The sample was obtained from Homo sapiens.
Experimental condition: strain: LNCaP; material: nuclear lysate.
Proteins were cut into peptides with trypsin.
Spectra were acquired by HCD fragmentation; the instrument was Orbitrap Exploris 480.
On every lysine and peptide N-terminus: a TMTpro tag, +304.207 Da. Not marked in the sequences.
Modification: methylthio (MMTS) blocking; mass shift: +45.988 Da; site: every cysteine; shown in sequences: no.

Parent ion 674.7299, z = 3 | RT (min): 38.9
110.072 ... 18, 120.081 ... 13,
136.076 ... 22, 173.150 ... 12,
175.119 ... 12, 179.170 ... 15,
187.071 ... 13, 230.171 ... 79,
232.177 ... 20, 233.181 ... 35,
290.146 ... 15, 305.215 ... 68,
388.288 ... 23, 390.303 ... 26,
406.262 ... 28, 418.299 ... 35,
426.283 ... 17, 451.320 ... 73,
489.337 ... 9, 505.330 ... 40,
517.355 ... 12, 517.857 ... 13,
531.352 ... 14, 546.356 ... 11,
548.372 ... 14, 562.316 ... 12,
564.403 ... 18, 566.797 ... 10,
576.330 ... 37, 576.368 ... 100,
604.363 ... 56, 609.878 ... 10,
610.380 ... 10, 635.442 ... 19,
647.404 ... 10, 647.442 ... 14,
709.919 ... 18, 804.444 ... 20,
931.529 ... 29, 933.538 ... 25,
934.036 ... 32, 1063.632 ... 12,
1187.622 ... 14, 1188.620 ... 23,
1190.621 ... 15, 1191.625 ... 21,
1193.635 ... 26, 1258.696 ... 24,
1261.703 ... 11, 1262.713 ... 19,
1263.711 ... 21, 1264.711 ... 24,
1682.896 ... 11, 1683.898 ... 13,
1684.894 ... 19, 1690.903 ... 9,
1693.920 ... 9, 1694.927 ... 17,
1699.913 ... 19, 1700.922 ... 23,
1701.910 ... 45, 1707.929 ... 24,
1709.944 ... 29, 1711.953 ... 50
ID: IADAEQRGELAIK
P(correct): 85%
Next best: IADAEQRGELALK - 15%
I/L variants: identical fragment masses.
Modified residues: only the fixed ones | Elemental formula: C76[13C]14H154N20[15N]4O27 | Calculated mass: 2021.1766 Da | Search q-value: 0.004 | Neutral mass: 2021.168 Da | Residues the ladder does not order: A4-E5, Q6-L10
Fragment ions (best match):
110.072 ... 18 <unknown>, 120.081 ... 13 <unknown>,
136.076 ... 22 <unknown>, 173.150 ... 12 <unknown>,
175.119 ... 12 <unknown>, 179.170 ... 15 <unknown>,
187.071 ... 13 <unknown>, 230.171 ... 79 <unknown>,
232.177 ... 20 <unknown>, 233.181 ... 35 <unknown>,
290.146 ... 15 <unknown>, 305.215 ... 68 <intact tag>,
388.288 ... 23 <unknown>, 390.303 ... 26 <a1>,
406.262 ... 28 <unknown>, 418.299 ... 35 <b1>,
426.283 ... 17 <unknown>, 451.320 ... 73 <y1>,
489.337 ... 9 <b2>, 505.330 ... 40 <unknown>,
517.355 ... 12 <unknown>, 517.857 ... 13 <unknown>,
531.352 ... 14 <unknown>, 546.356 ... 11 <unknown>,
548.372 ... 14 <unknown>, 562.316 ... 12 <unknown>,
564.403 ... 18 <y2>, 566.797 ... 10 <unknown>,
576.330 ... 37 <unknown>, 576.368 ... 100 <a3>,
604.363 ... 56 <b3>, 609.878 ... 10 <y8^2>,
610.380 ... 10 <y8^2+i>, 635.442 ... 19 <y3>,
647.404 ... 10 <unknown>, 647.442 ... 14 <unknown>,
709.919 ... 18 <y10^2>, 804.444 ... 20 <b5>,
931.529 ... 29 <unknown>, 933.538 ... 25 <unknown>,
934.036 ... 32 <unknown>, 1063.632 ... 12 <unknown>,
1187.622 ... 14 <unknown>, 1188.620 ... 23 <unknown>,
1190.621 ... 15 <unknown>, 1191.625 ... 21 <unknown>,
1193.635 ... 26 <unknown>, 1258.696 ... 24 <unknown>,
1261.703 ... 11 <unknown>, 1262.713 ... 19 <unknown>,
1263.711 ... 21 <unknown>, 1264.711 ... 24 <unknown>,
1682.896 ... 11 <unknown>, 1683.898 ... 13 <unknown>,
1684.894 ... 19 <unknown>, 1690.903 ... 9 <unknown>,
1693.920 ... 9 <unknown>, 1694.927 ... 17 <unknown>,
1699.913 ... 19 <unknown>, 1700.922 ... 23 <unknown>,
1701.910 ... 45 <unknown>, 1707.929 ... 24 <unknown>,
1709.944 ... 29 <unknown>, 1711.953 ... 50 <unknown>